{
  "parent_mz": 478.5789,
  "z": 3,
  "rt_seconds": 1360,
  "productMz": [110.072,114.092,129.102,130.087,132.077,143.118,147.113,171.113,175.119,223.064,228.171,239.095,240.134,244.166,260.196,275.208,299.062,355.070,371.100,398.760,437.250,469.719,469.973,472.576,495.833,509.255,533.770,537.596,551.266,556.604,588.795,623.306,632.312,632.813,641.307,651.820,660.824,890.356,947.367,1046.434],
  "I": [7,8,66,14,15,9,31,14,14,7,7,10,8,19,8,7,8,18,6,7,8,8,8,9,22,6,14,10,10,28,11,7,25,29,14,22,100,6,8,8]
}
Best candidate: LGSSERDAEDVKK
Estimated confidence: high
Other possibilities: none
Elemental formula: C58H100N18O24 | Calculated mass: 1432.7158 Da | Precursor error: -0.6 ppm | Matched intensity: 57% | Measured neutral mass: 1432.715 Da
Fragment matches:
y1-H2O: 129.102
y1-NH3: 130.087
a2: 143.118
y1: 147.113
b2: 171.113
int VK: 228.171
b3-H2O: 240.134
y2: 275.208
precursor-H2O+++: 472.576
y10++: 588.795
y11-H2O++: 623.306
y11++: 632.312
y11++ M+1: 632.813
y12-H2O++: 651.820
y12++: 660.824

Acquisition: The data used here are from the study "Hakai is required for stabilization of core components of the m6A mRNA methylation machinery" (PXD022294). The sample originates from Drosophila melanogaster. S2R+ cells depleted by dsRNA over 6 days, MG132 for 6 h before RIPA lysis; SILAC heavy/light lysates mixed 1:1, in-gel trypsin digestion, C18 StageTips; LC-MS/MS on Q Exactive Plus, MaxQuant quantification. The sample: strain: S2R+; material: cells; genotype: control knockdown (lacZ dsRNA). Digestion of the proteins employed trypsin. Mass spectrometer: Q Exactive Plus. Fragmentation method: HCD.